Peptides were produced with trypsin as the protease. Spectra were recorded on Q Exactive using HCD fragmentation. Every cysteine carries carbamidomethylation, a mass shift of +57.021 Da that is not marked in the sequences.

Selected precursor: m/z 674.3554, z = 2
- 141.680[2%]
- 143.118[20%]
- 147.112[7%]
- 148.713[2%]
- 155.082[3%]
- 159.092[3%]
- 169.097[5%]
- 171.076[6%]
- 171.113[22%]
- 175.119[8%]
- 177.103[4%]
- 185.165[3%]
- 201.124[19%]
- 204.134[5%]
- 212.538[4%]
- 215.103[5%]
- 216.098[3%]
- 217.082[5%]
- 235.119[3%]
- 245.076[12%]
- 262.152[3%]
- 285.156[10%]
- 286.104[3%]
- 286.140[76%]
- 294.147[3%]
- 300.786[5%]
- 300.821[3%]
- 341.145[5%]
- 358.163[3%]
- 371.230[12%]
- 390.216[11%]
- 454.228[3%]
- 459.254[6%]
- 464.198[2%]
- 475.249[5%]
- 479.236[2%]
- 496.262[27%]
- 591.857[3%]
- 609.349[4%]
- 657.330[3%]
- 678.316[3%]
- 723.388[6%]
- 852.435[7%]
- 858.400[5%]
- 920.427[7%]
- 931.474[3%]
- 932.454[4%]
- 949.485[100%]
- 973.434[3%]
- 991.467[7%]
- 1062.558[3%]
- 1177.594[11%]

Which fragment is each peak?
a(2) 143.118
b(2) 171.113
y(1) 175.119
int(VD) 215.103
int(PH) 235.119
y(2) 262.152
b(3) 286.140
int(PEN) 341.145
int(IPEN) 454.228
y(8)++ 475.249
y(4)-NH3 479.236
y(4) 496.262
y(5) 609.349
y(6) 723.388
b(8) 852.435
b(9)-H2O 931.474
b(9)-NH3 932.454
b(9) 949.485
y(9) 1062.558
y(10) 1177.594

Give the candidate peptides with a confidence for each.
AVDIPENIPHSR
Posterior probability: 0.99
Runners-up: none found

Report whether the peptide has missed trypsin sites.
No site was missed.

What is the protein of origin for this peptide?
sn-1-specific diacylglycerol lipase ABHD11 (Abhd11, A0A8I6AS56), residues 213 to 224; the same sequence is also encoded elsewhere (other genes: 1).